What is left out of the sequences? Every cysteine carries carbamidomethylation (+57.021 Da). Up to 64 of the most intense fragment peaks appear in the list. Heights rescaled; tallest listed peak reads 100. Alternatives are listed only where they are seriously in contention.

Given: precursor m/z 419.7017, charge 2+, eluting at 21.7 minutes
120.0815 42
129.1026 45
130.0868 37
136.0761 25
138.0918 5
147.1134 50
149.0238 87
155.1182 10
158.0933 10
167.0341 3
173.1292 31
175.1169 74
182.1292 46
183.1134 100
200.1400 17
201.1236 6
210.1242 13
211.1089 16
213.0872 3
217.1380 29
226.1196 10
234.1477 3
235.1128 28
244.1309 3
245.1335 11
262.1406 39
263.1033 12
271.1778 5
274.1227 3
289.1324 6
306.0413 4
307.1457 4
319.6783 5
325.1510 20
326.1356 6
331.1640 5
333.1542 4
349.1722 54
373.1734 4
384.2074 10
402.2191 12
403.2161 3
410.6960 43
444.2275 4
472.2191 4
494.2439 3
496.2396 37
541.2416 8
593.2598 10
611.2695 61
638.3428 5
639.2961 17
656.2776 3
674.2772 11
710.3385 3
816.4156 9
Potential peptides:
* QVDFSDK | 0.99
Molecular formula: C36H55N9O14
Precursor mass error: +2.4 ppm
Cleavages seen: 6 of 6
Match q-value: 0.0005
Source protein: Hypothetical amino-acid ABC transporter, periplasmic binding protein protein (BruAb1_0874, Q57DP4)
Organism: Brucella abortus
Precursor neutral mass: 837.389 Da
Assigned peaks:
120.08 → imm(F)
129.10 → y1-H2O
130.09 → y1-NH3
147.11 → y1
200.14 → a2
210.12 → b2-H2O
211.11 → b2-NH3
244.13 → y2-H2O
262.14 → y2
263.10 → internal DF
325.15 → b3-H2O
326.14 → b3-NH3
331.16 → y3-H2O
349.17 → y3
410.70 → precursor-H2O++
472.22 → b4-H2O
496.24 → y4
593.26 → y5-H2O
611.27 → y5
674.28 → b6-H2O
710.34 → y6

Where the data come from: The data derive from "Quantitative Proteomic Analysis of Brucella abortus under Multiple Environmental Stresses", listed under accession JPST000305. The sample derives from Brucella abortus. Digestion: trypsin. Instrument: Q Exactive.